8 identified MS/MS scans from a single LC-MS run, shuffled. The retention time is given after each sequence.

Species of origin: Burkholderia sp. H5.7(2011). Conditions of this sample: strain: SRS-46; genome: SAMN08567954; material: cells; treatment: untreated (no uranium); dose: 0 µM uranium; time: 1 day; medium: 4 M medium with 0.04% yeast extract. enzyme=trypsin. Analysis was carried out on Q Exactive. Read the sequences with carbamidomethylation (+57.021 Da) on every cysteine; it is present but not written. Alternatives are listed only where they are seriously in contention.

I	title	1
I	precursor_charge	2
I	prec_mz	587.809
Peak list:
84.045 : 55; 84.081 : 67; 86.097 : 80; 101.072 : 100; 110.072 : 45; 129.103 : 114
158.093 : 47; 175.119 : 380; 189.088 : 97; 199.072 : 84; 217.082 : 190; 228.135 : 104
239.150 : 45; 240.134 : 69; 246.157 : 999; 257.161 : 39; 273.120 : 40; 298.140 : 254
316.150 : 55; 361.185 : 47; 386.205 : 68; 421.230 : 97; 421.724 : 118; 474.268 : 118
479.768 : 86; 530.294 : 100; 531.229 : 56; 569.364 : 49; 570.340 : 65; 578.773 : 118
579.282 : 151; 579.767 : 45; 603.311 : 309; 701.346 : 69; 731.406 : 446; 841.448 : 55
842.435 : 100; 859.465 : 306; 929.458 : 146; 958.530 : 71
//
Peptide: DTVQKEIDAR
Estimated probability: 99%
Ion assignments: 175.119 (y1+), 246.157 (y2+), 361.185 (y3+), 474.268 (y4+), 603.311 (y5+), 731.406 (y6+), 859.465 (y7+), 958.530 (y8+), 479.768 (y8++), 530.294 (y9++), 217.082 (b2+), 316.150 (b3+), 701.346 (b6+), 929.458 (b8+), 158.093 (y1-NH3+), 841.448 (y7-H2O+), 842.435 (y7-NH3+), 421.230 (y7-H2O++), 421.724 (y7-NH3++), 199.072 (b2-H2O+), 298.140 (b3-H2O+), 189.088 (a2+), 228.135 (internal VQ), 257.161 (internal QK), 386.205 (internal QKE), 84.045 (E-H2O immonium), 84.081 (K-NH3 immonium), 86.097 (L/I immonium), 101.072 (Q immonium)
Elution time: 22.5 minutes

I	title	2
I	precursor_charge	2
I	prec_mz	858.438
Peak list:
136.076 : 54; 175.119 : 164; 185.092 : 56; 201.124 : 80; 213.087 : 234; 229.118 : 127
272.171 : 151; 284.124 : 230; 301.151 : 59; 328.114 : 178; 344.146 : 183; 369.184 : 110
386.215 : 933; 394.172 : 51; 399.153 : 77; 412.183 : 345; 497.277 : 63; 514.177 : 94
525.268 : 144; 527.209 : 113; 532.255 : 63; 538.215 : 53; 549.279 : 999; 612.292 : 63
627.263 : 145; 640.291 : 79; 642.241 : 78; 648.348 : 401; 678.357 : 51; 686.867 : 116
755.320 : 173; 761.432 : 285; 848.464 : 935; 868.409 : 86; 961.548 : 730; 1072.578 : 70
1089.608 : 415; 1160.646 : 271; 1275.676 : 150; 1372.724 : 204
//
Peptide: IDDPDAQLSLVYPNR
Estimated probability: 99%
Ion assignments: 175.119 (y1+), 386.215 (y3+), 549.279 (y4+), 648.348 (y5+), 761.432 (y6+), 848.464 (y7+), 961.548 (y8+), 1089.608 (y9+), 1160.646 (y10+), 1275.676 (y11+), 1372.724 (y12+), 686.867 (y12++), 229.118 (b2+), 344.146 (b3+), 627.263 (b6+), 755.320 (b7+), 868.409 (b8+), 369.184 (y3-NH3+), 532.255 (y4-NH3+), 1072.578 (y9-NH3+), 678.357 (y12-NH3++), 538.215 (b5-H2O+), 201.124 (a2+), 185.092 (internal DP-CO), 213.087 (internal DP), 284.124 (internal PDA), 328.114 (internal DDP), 399.153 (internal DPDA), 412.183 (internal PDAQ), 525.268 (internal PDAQL), 136.076 (Y immonium)
Elution time: 42.0 minutes

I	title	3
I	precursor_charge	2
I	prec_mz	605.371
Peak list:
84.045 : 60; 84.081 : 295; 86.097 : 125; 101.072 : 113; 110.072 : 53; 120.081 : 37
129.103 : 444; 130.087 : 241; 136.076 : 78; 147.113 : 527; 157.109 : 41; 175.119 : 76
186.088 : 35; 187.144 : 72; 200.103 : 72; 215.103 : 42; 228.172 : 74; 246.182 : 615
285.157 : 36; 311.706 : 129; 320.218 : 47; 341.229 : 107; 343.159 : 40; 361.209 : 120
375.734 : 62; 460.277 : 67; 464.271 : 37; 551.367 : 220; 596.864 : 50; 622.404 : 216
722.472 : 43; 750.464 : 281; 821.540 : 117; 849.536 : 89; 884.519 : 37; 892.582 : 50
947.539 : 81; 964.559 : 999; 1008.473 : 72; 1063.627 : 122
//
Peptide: RIAPLAQVDVK
Estimated probability: 99%
Ion assignments: 147.113 (y1+), 246.182 (y2+), 361.209 (y3+), 460.277 (y4+), 341.229 (b3+), 551.367 (b5+), 622.404 (b6+), 311.706 (b6++), 750.464 (b7+), 375.734 (b7++), 849.536 (b8+), 964.559 (b9+), 1063.627 (b10+), 129.103 (y1-H2O+), 130.087 (y1-NH3+), 228.172 (y2-H2O+), 947.539 (b9-NH3+), 722.472 (a7+), 821.540 (a8+), 200.103 (internal AQ), 215.103 (internal VD), 343.159 (internal QVD), 84.045 (Q-NH3 immonium), 84.081 (K-NH3 immonium), 86.097 (L/I immonium), 101.072 (Q immonium)
Elution time: 30.1 minutes

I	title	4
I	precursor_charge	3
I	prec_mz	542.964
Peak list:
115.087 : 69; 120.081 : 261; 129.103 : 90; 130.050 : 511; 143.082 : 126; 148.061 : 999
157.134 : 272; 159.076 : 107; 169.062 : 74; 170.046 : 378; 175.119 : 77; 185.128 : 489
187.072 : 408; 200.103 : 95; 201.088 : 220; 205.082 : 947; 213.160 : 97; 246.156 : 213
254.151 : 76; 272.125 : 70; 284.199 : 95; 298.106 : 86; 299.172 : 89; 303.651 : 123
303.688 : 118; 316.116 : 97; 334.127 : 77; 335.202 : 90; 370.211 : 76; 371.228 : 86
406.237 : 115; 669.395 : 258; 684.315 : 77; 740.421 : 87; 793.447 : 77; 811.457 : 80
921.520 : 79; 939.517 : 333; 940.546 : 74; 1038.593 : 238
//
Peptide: IASVINAAAQVIAAEGE
Estimated probability: 99%
Ion assignments: 148.061 (y1+), 205.082 (y2+), 334.127 (y3+), 185.128 (b2+), 371.228 (b4+), 669.395 (b7+), 740.421 (b8+), 811.457 (b9+), 939.517 (b10+), 1038.593 (b11+), 130.050 (y1-H2O+), 187.072 (y2-H2O+), 316.116 (y3-H2O+), 254.151 (b3-H2O+), 793.447 (b9-H2O+), 921.520 (b10-H2O+), 157.134 (a2+), 115.087 (internal AA-CO), 143.082 (internal AA), 159.076 (internal AS), 200.103 (internal AQ), 201.088 (internal AE), 213.160 (internal VI), 272.125 (internal AAE), 284.199 (internal VIA), 299.172 (internal INA), 370.211 (internal INAA)
Elution time: 53.9 minutes

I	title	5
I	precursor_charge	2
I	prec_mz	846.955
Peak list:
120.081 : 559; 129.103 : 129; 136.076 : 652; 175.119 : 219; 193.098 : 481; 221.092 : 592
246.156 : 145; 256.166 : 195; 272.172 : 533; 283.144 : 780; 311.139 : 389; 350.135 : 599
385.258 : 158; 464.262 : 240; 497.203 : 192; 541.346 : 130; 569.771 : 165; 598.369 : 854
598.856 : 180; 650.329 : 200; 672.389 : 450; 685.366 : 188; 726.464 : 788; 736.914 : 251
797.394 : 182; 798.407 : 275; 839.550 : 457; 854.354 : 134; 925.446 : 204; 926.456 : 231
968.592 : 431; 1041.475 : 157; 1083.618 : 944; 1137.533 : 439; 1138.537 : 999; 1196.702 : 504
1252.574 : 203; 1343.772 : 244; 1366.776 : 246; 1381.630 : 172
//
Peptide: GYEFLDEIKGGVIPR
Estimated probability: 99%
Ion assignments: 175.119 (y1+), 272.172 (y2+), 385.258 (y3+), 541.346 (y5+), 598.369 (y6+), 726.464 (y7+), 839.550 (y8+), 968.592 (y9+), 1083.618 (y10+), 1196.702 (y11+), 598.856 (y11++), 1343.772 (y12+), 672.389 (y12++), 736.914 (y13++), 221.092 (b2+), 350.135 (b3+), 497.203 (b4+), 854.354 (b7+), 193.098 (a2+), 120.081 (F immonium), 136.076 (Y immonium)
Looks chimeric with: FYENPDQFADAFAR [z=2] - 246.156 (y2+), 311.139 (b2+), 464.262 (y4+), 650.329 (y6+), 797.394 (y7+), 1137.533 (y10+)
Elution time: 45.7 minutes

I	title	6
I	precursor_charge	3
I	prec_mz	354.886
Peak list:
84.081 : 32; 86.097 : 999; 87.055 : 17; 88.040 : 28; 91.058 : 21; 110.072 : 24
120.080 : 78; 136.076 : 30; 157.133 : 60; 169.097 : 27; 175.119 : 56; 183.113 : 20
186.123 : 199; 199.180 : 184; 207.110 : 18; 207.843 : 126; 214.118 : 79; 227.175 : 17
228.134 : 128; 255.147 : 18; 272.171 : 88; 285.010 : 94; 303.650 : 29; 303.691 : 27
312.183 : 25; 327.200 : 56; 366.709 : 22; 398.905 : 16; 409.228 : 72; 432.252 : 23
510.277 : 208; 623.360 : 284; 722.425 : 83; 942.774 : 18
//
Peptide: ILNVLTHPR
Estimated probability: 99%
Ion assignments: 175.119 (y1+), 272.171 (y2+), 409.228 (y3+), 510.277 (y4+), 623.360 (y5+), 312.183 (y5++), 722.425 (y6+), 227.175 (b2+), 255.147 (y2-NH3+), 199.180 (a2+), 186.123 (internal NV-CO), 214.118 (internal NV), 228.134 (internal LN), 327.200 (internal LNV), 86.097 (L/I immonium), 87.055 (N immonium), 110.072 (H immonium)
Elution time: 35.5 minutes

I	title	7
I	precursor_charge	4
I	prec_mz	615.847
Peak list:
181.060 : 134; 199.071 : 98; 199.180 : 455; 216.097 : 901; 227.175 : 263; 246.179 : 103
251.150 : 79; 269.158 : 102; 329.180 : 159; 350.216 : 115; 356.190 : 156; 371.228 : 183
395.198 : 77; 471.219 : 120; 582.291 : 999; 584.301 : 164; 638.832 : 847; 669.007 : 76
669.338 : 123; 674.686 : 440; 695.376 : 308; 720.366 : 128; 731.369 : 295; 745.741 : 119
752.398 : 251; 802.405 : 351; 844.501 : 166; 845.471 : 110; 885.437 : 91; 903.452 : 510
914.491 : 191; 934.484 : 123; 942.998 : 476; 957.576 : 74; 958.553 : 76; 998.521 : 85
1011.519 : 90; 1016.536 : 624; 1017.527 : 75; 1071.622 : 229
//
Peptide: LLVLHGPNLNLLGTREPEVYGR
Estimated probability: 99%
Ion assignments: 395.198 (y3+), 720.366 (y6+), 582.291 (y10++), 638.832 (y11++), 695.376 (y12++), 752.398 (y13++), 914.491 (y16++), 942.998 (y17++), 1011.519 (y18++), 674.686 (y18+++), 227.175 (b2+), 844.501 (b8+), 957.576 (b9+), 1071.622 (b10+), 934.484 (y17-NH3++), 199.180 (a2+), 251.150 (internal LH), 350.216 (internal VLH)
Looks chimeric with: SQLTAFLDSHL [z=2] - 216.097 (b2+), 269.158 (y2+), 329.180 (b3+), 356.190 (y3+), 471.219 (y4+), 584.301 (y5+), 731.369 (y6+), 802.405 (y7+), 903.452 (y8+), 1016.536 (y9+)
Elution time: 51.6 minutes

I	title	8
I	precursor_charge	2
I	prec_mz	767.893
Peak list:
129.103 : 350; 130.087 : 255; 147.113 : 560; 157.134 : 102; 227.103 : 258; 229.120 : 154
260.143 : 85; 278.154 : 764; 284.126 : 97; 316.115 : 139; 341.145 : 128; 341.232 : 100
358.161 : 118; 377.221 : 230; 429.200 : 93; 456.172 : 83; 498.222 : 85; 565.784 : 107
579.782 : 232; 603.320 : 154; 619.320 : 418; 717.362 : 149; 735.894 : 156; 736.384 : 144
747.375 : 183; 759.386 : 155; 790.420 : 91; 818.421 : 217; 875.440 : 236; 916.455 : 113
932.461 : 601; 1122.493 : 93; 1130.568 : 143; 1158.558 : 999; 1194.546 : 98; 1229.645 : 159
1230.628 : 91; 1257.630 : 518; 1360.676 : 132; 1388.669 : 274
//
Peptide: AIRYDQAGGPEVMK
Estimated probability: 99%
Ion assignments: 147.113 (y1+), 278.154 (y2+), 377.221 (y3+), 603.320 (y5+), 717.362 (y7+), 916.455 (y9+), 1194.546 (y11+), 341.232 (b3+), 619.320 (b5+), 747.375 (b6+), 818.421 (b7+), 875.440 (b8+), 932.461 (b9+), 1158.558 (b11+), 579.782 (b11++), 1257.630 (b12+), 1388.669 (b13+), 129.103 (y1-H2O+), 130.087 (y1-NH3+), 260.143 (y2-H2O+), 157.134 (a2+), 790.420 (a7+), 1130.568 (a11+), 1360.676 (a13+), 759.386 (precursor-NH3++), 227.103 (internal PE), 229.120 (internal EV), 284.126 (internal GPE), 341.145 (internal GGPE)
Elution time: 28.6 minutes